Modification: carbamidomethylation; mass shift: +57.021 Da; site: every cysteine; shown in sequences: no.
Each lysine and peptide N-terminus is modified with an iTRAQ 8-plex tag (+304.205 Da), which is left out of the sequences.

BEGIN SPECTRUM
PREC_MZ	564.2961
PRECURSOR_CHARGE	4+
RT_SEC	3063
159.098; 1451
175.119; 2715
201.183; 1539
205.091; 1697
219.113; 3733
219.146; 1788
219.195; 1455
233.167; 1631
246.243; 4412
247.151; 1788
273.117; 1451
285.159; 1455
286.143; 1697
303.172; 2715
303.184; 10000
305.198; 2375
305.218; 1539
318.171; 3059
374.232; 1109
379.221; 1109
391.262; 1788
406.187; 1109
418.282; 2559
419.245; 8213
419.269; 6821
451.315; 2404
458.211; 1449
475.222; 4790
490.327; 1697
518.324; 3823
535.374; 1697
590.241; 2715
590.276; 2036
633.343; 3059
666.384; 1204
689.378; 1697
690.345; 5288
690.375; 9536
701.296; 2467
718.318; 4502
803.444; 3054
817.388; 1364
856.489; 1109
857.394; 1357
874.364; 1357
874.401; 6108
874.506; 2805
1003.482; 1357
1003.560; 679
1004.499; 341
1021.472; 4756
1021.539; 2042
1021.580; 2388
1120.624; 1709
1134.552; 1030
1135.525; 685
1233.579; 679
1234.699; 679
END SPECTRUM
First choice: NVDGIAFVIFGVQDGDQR, 99%
Formula: C93[13C]7H156N27[15N]O31 | Mass error: -6.4 ppm | Matched intensity: 45% | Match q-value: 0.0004 | From protein: Complement C3 (C3, A0ABI8ASK7) | Order not shown by the fragments: N1-V2, G15-D16
Peak labels:
- b4, 690.375
- y8, 874.401
- y4, 475.222
- y9, 1021.472
- y6, 718.318
- b2, 518.324
- int AF, 219.113
- b3, 633.343
- b5, 803.444
- b6, 874.506
- y1, 175.119
- y2, 303.172
- y5, 590.241
- y6-NH3, 701.296
- b7, 1021.580
- a1, 391.262
- b8, 1120.624
- a2, 490.327
- y7, 817.388
- b6-H2O, 856.489
- y10, 1134.552
- b7-H2O, 1003.560

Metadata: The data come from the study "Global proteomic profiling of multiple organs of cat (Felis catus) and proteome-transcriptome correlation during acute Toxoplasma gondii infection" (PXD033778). The sample was taken from Felis catus. Experimental condition: time: 7 days post-infection. The digest was prepared with trypsin. MS instrument: TripleTOF 5600.